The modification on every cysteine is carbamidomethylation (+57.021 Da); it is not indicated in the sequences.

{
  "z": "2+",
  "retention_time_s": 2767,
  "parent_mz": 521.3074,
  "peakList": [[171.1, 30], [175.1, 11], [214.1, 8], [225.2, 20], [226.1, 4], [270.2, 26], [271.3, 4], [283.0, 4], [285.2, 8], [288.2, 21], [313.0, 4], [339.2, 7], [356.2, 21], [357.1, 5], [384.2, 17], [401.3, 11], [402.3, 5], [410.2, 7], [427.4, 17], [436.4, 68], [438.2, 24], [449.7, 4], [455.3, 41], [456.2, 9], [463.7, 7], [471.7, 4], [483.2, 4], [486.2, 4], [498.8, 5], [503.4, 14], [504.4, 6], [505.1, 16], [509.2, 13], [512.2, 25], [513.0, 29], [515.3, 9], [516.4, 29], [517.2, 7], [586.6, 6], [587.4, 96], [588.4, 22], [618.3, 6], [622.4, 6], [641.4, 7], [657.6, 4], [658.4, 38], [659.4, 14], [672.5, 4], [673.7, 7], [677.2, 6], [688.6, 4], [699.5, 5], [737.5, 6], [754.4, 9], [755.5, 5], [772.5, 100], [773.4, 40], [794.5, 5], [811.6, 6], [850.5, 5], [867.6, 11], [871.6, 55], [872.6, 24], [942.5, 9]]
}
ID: VAVNAAN(deam)LLR - strong
PTMs: deamidation on N7
Calculated mass: 1040.5978 Da
Precursor mass error: +2.3 ppm
Intensity explained: 74%
Protein: Large ribosomal subunit protein uL13 (rplM, U1G9I8)
Stretches of unproven order: none
Explained peaks:
175.1 y(1)
288.2 y(2)
401.3 y(3)
516.4 y(4)
587.4 y(5)
658.4 y(6)
772.5 y(7)
871.6 y(8)
436.4 y(8)^2
942.5 y(9)
171.1 b(2)
270.2 b(3)
384.2 b(4)
455.3 b(5)
754.4 b(8)
867.6 b(9)
438.2 b(5)-17
509.2 b(6)-17
737.5 b(8)-17
850.5 b(9)-17
356.2 a(4)
512.2 p-18^2
456.2 b(5) isotope
517.2 y(4) isotope
588.4 y(5) isotope
659.4 y(6) isotope
773.4 y(7) isotope
872.6 y(8) isotope

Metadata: The sample comes from Cutibacterium granulosum DSM 20700. The digesting enzyme was trypsin. Fragmentation was carried out by CID, with Orbitrap Fusion Lumos as the instrument. MS2 resolution: low (0.5 m/z tolerance).